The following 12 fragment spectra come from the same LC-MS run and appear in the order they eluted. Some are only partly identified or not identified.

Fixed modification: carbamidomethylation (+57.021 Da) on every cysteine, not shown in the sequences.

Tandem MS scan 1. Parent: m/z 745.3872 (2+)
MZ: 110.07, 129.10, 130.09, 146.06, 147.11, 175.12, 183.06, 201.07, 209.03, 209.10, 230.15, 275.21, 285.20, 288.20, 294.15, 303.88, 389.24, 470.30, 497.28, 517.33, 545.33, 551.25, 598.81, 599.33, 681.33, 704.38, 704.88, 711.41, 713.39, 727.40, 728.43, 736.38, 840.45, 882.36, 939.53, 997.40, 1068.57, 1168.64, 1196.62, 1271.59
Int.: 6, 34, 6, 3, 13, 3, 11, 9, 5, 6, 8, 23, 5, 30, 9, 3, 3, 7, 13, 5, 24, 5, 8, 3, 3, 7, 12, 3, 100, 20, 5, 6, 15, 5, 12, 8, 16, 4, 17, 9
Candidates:
  RKPDTIEVQ(+0.98)QM(+15.99)K: 85%
  RKPDTIEVQQ(+0.98)M(+15.99)K: 15%
Peak annotations for the first candidate: prec-CH4SO++ = 713.39, y1-H2O = 129.10, b10 = 1196.62, b9 = 1068.57, b7 = 840.45, y1 = 147.11, b4 = 497.28, b8 = 939.53, y2 = 294.15, y2-CH4SO = 230.15, b10++ = 598.81, prec-H2O++ = 736.38, y1-NH3 = 130.09, b2 = 285.20, y4 = 551.25, a10 = 1168.64, b6 = 711.41

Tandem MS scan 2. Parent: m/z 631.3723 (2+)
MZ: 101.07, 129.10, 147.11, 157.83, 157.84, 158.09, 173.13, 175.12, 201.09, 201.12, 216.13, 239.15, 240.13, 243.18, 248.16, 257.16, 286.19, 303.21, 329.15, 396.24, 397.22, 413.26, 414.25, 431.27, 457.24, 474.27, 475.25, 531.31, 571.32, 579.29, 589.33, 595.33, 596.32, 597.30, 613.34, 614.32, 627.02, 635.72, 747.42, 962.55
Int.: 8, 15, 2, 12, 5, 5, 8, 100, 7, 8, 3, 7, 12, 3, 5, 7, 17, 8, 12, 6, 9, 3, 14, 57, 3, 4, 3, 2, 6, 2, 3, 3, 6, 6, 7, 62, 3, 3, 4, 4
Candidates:
  SLVSKGTLVQ(+0.98)TK: 65%
  none of these: 35%
Peak annotations: y1-H2O = 129.10, b2 = 201.12, a2 = 173.13, y2 = 248.16, y7 = 747.42, y9 = 962.55, y1 = 147.11, y10++ = 531.31

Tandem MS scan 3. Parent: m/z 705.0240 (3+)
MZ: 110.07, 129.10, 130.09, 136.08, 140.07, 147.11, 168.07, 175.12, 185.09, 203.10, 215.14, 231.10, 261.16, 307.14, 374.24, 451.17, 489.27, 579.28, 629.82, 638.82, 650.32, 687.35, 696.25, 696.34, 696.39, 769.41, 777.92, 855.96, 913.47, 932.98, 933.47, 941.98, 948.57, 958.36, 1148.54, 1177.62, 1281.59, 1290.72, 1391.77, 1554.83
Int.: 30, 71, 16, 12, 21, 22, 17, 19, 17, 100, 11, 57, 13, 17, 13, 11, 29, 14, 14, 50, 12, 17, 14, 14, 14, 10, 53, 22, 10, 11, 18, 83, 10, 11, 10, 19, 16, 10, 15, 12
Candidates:
  TEGDGVYTLNDKKQW(+3.99)INK: 85%
  none of these: 15%
Peak annotations: a2 = 203.10, y16++ = 941.98, y1-H2O = 129.10, b2 = 231.10, y12++ = 777.92, y14++ = 855.96, y1 = 147.11, y9 = 1177.62, y16-NH3++ = 933.47, y1-NH3 = 130.09, y11 = 1391.77, y11++ = 696.39, y2 = 261.16, y3 = 374.24, immonium Y = 136.08, y12 = 1554.83, internal TL = 215.14, y16-H2O++ = 932.98, y12-NH3++ = 769.41, y15++ = 913.47, y10 = 1290.72, y7 = 948.57

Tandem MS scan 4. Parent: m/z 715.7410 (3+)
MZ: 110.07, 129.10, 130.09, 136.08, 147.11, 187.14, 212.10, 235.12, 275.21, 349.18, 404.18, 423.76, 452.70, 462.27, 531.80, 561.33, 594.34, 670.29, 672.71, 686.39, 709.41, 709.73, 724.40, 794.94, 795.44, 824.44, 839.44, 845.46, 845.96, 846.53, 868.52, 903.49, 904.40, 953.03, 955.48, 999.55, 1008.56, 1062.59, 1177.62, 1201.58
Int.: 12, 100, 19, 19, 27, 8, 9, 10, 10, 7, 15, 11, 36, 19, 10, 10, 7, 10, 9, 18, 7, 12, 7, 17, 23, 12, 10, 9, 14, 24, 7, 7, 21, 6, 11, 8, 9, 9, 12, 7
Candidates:
  KPLKNTSVVDSEPVRFTVK via the M+1 peak: 90%
Peak annotations: y1-H2O = 129.10, y1 = 147.11, y1-NH3 = 130.09, prec-NH3+++ = 709.73, y10 = 1177.62, y7++ = 423.76, y9++ = 531.80, y15++ = 839.44, y18++ = 1008.56, y9 = 1062.59, y18+++ = 672.71, b18++ = 999.55, y16++ = 903.49, prec-H2O+++ = 709.41, b8 = 868.52

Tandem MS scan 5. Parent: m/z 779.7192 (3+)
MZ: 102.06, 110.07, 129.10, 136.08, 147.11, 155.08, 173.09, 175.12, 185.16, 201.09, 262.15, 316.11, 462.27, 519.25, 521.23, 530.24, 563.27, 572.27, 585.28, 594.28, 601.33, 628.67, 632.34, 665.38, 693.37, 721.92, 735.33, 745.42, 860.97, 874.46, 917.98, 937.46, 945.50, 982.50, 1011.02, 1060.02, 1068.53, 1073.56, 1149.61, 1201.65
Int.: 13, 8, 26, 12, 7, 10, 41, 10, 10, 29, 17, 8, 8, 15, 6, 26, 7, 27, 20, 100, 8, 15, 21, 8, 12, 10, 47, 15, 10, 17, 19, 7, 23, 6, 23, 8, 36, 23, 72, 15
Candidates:
  AEDGENYDIKKQAEILQESR via the M+1 peak: 99%
Peak annotations: a2 = 173.09, y18++ = 1068.53, b2 = 201.09, y8 = 945.50, y17++ = 1011.02, y9 = 1073.56, y5 = 632.34, y15++ = 917.98, y2 = 262.15, y7 = 874.46, y6 = 745.42, y4 = 519.25, y10 = 1201.65, immonium E = 102.06, immonium Y = 136.08, y14++ = 860.97, y1 = 175.12, y12++ = 721.92, b3 = 316.11, y18-NH3++ = 1060.02, y10++ = 601.33, y11++ = 665.38, y16++ = 982.50

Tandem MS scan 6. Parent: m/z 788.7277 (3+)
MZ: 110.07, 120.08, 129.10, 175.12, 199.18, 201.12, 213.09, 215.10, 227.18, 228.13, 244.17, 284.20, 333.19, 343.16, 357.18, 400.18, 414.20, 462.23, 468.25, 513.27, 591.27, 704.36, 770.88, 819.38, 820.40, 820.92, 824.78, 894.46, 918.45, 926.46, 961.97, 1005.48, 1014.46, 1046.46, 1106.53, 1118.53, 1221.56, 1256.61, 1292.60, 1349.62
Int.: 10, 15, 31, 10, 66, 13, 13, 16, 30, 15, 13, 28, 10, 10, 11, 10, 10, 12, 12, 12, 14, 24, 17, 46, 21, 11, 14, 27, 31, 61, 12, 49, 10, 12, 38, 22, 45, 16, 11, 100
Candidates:
  VDINAPDVGVQGPDW(+31.99)HLKM(+15.99)PK: 35%
  none of these: 65%
Peak annotations: y16++ = 926.46, y1-H2O = 129.10, y16-CH4SO++ = 894.46, y13++ = 770.88, y10 = 1256.61, b2 = 215.10, y2 = 244.17, b5 = 513.27, y17++ = 961.97, immonium H = 110.07

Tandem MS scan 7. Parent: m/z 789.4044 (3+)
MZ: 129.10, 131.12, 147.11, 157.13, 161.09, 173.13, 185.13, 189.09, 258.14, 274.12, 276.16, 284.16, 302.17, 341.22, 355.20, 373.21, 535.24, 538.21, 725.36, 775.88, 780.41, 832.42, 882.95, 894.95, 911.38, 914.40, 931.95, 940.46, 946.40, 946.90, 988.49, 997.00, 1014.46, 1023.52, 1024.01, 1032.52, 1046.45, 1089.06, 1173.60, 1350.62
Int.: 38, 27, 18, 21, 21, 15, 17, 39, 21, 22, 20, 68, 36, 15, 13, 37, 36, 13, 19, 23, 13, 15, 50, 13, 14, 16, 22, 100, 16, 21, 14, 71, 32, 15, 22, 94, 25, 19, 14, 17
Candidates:
  TSIAIDTIINQKRFNDGSDEK via the M+1 peak: 99%
Peak annotations: y16++ = 940.46, y18++ = 1032.52, y17++ = 997.00, b3-H2O = 284.16, y15++ = 882.95, b2 = 189.09, y1-H2O = 129.10, b4 = 373.21, b3 = 302.17, y5 = 535.24, y13++ = 775.88, y16-NH3++ = 931.95, y18-NH3++ = 1024.01, a2 = 161.09, y2-H2O = 258.14, internal IA-CO = 157.13, y2 = 276.16, y19++ = 1089.06, y1 = 147.11, internal IA = 185.13, y14++ = 832.42, internal IIN = 341.22, y18-H2O++ = 1023.52, y17-NH3++ = 988.49, y8 = 911.38, b4-H2O = 355.20

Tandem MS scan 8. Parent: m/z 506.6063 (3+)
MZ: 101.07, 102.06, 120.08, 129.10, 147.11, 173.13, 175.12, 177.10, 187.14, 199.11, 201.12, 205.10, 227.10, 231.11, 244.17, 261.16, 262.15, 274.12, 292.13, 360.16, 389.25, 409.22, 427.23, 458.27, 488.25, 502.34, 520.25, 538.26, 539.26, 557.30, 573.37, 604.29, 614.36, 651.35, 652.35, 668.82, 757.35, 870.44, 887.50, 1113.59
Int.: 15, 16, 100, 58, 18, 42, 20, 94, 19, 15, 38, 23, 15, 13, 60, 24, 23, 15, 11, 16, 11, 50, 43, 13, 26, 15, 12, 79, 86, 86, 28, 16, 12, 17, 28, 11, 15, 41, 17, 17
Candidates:
  GFSIPECQ(+0.98)KLLPK: 95%
Peak annotations: immonium F = 120.08, a2 = 177.10, y9++ = 557.30, y2 = 244.17, y1-H2O = 129.10, b2 = 205.10, y1 = 147.11, y9 = 1113.59, y7 = 887.50, immonium E = 102.06, b3-H2O = 274.12, internal PECQ(+0.98)KL = 757.35, b3 = 292.13

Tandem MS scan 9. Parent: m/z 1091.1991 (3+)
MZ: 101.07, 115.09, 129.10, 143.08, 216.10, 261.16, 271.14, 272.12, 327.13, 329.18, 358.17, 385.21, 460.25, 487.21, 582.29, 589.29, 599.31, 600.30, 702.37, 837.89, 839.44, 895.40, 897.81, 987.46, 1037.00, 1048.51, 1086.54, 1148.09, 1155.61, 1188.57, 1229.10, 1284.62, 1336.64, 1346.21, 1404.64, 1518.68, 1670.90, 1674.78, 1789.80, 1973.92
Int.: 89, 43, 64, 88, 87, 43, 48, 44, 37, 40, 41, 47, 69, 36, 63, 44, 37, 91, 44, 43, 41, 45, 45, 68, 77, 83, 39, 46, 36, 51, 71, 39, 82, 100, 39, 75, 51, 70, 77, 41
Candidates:
  AAQSQ(+0.98)LSQGDLVVAIDGVNTDTM(+15.99)THLEAQNK: 60%
  AAQ(+0.98)SQLSQGDLVVAIDGVNTDTM(+15.99)THLEAQNK: 30%
  AAQSQLSQGDLVVAIDGVNTDTM(+15.99)THLEAQNK via the M+1 peak: 5%
Peak annotations for the first candidate: b6 = 600.30, immonium Q = 101.07, b2 = 143.08, internal QS = 216.10, y25++ = 1336.64, y19++ = 1037.00, y16 = 1789.80, y13 = 1518.68, y23++ = 1229.10, y15 = 1674.78, y4 = 460.25, y18++ = 987.46, y1-H2O = 129.10, b6-H2O = 582.29, y10 = 1188.57, b3 = 271.14, internal GDLV = 385.21, y16++ = 895.40, internal DGV = 272.12, y5 = 589.29, y6 = 702.37, y2 = 261.16, y15++ = 837.89, a2 = 115.09, y18 = 1973.92, y7 = 839.44, b4 = 358.17, internal LSQ = 329.18, y12 = 1404.64, y20++ = 1086.54, y24-NH3++ = 1284.62, b5 = 487.21

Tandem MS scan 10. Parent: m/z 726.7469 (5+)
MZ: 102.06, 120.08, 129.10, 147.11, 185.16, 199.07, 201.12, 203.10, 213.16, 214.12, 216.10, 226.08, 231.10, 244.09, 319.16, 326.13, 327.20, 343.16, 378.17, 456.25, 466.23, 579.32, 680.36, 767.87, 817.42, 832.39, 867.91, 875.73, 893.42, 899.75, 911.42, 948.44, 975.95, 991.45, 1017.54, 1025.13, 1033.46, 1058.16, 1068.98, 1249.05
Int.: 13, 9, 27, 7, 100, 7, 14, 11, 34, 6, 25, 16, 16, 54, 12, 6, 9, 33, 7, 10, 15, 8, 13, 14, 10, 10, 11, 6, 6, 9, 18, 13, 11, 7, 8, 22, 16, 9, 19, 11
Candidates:
  LVNEVTEFAKTCVADESAENCDKSLHTLFGDK via the M+2 peak: 99%
Peak annotations: a2 = 185.16, internal NE = 244.09, b2 = 213.16, internal VNE = 343.16, y1-H2O = 129.10, internal NE-CO = 216.10, y27+++ = 1025.13, y19++ = 1068.98, y16++ = 911.42, y18++ = 1033.46, internal NE-H2O = 226.08, internal TE = 231.10, y4 = 466.23, internal VT = 201.12, y13++ = 767.87, y6 = 680.36, y25+++ = 948.44, immonium E = 102.06, y3 = 319.16, y17++ = 975.95, y15++ = 867.91, y22++ = 1249.05, internal TE-CO = 203.10, y7 = 817.42, b4 = 456.25, y14++ = 832.39, immonium F = 120.08, b3 = 327.20, y28+++ = 1058.16, y9 = 1017.54, y5 = 579.32, y1 = 147.11, y26+++ = 991.45, internal TEF = 378.17, internal VN = 214.12, y23+++ = 875.73

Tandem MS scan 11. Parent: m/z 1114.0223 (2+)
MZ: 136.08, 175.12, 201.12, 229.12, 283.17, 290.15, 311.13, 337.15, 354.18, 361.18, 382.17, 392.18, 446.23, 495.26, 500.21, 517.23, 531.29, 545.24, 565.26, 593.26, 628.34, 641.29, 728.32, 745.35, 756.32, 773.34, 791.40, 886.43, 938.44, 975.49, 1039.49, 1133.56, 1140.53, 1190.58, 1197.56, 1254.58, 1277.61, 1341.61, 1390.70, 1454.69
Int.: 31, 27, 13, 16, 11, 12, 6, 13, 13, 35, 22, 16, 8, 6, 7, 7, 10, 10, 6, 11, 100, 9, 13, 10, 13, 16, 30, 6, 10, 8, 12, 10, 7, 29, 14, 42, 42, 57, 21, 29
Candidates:
  DLYAN(-17.03)NVLSGGTTM(+15.99)YPGIADR: 35%
  DLYANN(-17.03)VLSGGTTM(+15.99)YPGIADR: 35%
  none of these: 30%
Peak annotations for the first candidate: y6 = 628.34, y13 = 1341.61, y12 = 1254.58, y13-CH4SO = 1277.61, y3 = 361.18, immonium Y = 136.08, y7 = 791.40, y12-CH4SO = 1190.58, y14 = 1454.69, y1 = 175.12, internal AN(-17.03)NV = 382.17, y14-CH4SO = 1390.70, b3 = 392.18, b2 = 229.12, b7 = 773.34, y11 = 1197.56, a2 = 201.12, b7-NH3 = 756.32, y2 = 290.15, y9 = 1039.49, a7 = 745.35, y5 = 531.29, y8 = 938.44, y11-CH4SO = 1133.56, y9-CH4SO = 975.49, y10 = 1140.53, b8 = 886.43, internal N(-17.03)NV = 311.13

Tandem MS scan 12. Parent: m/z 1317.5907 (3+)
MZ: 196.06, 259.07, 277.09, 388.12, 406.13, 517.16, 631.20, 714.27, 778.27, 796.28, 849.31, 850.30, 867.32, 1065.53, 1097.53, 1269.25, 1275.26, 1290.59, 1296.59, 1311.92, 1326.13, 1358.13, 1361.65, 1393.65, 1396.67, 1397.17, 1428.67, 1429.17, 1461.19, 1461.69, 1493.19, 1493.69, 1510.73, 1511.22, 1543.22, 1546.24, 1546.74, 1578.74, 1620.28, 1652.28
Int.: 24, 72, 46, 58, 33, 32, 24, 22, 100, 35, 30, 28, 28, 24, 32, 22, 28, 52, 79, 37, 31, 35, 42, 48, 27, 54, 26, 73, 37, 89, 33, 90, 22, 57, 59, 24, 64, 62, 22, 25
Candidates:
  EM(+15.99)EENFAVEAANYQDTIGRLQDEIQNM(+31.99)KEEMAR: 20%
  EM(+15.99)EENFAVEAANYQDTIGRLQDEIQNMKEEM(+31.99)AR: 15%
  none of these: 65%
Peak annotations for the first candidate: b6-H2O = 778.27, y25++ isotope = 1493.69, y24++ isotope = 1429.17, b2-H2O = 259.07, b3-H2O = 388.12, b2 = 277.09, prec-NH3+++ = 1311.92, b6 = 796.28, y25++ = 1493.19, b3 = 406.13, y18++ = 1097.53, b4-H2O = 517.16, b7-H2O = 849.31, b7-NH3 = 850.30, b7 = 867.32, y24++ = 1428.67, b5-H2O = 631.20

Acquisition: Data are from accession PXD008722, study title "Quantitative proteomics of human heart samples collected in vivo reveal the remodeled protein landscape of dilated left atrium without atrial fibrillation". The sample is from Homo sapiens. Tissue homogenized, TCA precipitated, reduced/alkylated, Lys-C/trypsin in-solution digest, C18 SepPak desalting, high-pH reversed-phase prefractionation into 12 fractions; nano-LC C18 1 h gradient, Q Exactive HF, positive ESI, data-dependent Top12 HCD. The enzyme used for digestion was trypsin. Fragmentation was carried out by HCD.